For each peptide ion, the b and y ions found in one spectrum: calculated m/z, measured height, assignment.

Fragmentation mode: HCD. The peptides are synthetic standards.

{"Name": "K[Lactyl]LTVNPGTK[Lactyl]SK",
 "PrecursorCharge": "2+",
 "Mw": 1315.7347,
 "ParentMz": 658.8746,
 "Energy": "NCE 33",
 "mz_array": [147.1128, 234.1448, 314.2074, 345.1951, 415.2551, 434.2609, 535.3086, 592.3301, 628.3665, 689.3828, 803.4258, 902.4942, 1003.5419, 1116.6259],
 "intensity_array": [104, 79, 402, 23, 380, 134, 100, 69, 46, 1000, 468, 204, 777, 139],
 "ion": ["y1", "y2", "b2", "y6++", "b3", "y3", "y4", "y5", "b5", "y6", "y7", "y8", "y9", "y10"]}

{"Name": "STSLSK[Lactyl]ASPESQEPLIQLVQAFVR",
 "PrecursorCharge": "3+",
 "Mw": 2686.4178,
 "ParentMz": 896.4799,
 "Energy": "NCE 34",
 "mz_array": [175.1190, 274.1874, 276.1190, 421.2558, 476.2351, 492.2929, 620.3515, 642.3953, 719.4199, 747.3883, 832.5040, 834.4203, 960.5625, 1073.6466, 1186.7307, 1283.7834, 1404.6489, 1412.8260],
 "intensity_array": [273, 72, 55, 153, 45, 259, 423, 136, 755, 92, 614, 98, 1000, 512, 118, 989, 66, 106],
 "ion": ["y1", "y2", "b3", "y3", "b5", "y4", "y5", "y11++", "y6", "b7", "y7", "b8", "y8", "y9", "y10", "y11", "b13", "y12"]}

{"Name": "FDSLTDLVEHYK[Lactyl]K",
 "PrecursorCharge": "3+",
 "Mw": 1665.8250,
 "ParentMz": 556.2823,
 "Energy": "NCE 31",
 "mz_array": [147.1128, 263.1026, 347.2289, 350.1347, 438.2347, 463.2187, 494.7767, 510.2922, 552.2902, 564.2664, 602.8140, 647.3511, 659.3561, 679.2933, 702.8721, 760.3856, 776.3937, 792.3774, 875.4622, 988.5462, 1103.5731, 1157.5474, 1204.6208, 1317.7048],
 "intensity_array": [1000, 750, 406, 168, 121, 145, 41, 446, 94, 26, 572, 758, 96, 16, 292, 362, 676, 17, 571, 217, 294, 6, 198, 44],
 "ion": ["y1", "b2", "y2", "b3", "y6++", "b4", "y7++", "y3", "y8++", "b5", "y9++", "y4", "y10++", "b6", "y11++", "y12++", "y5", "b7", "y6", "y7", "y8", "b10", "y9", "y10"]}

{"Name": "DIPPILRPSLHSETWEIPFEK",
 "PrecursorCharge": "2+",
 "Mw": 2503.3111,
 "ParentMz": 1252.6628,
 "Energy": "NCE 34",
 "mz_array": [147.1128, 229.1183, 276.1554, 326.1711, 423.2238, 520.2766, 633.3607, 778.9252, 805.4930, 871.9648, 936.4861, 948.4825, 985.0125, 993.0282, 1102.6619, 1138.6073, 1195.1494, 1239.7208, 1326.7528, 1455.7954, 1699.8326, 1855.9337, 1871.9650, 1985.0491],
 "intensity_array": [53, 48, 195, 29, 141, 1000, 86, 38, 30, 25, 125, 23, 24, 35, 31, 62, 44, 60, 34, 54, 22, 23, 235, 86],
 "ion": ["y1", "b2", "y2", "b3", "y3", "y4", "y5", "b14++", "b7", "b15++", "b16++", "y7", "y16++", "b17++", "b10", "y19++", "y20++", "b11", "b12", "b13", "y14", "y15", "b16", "b17"]}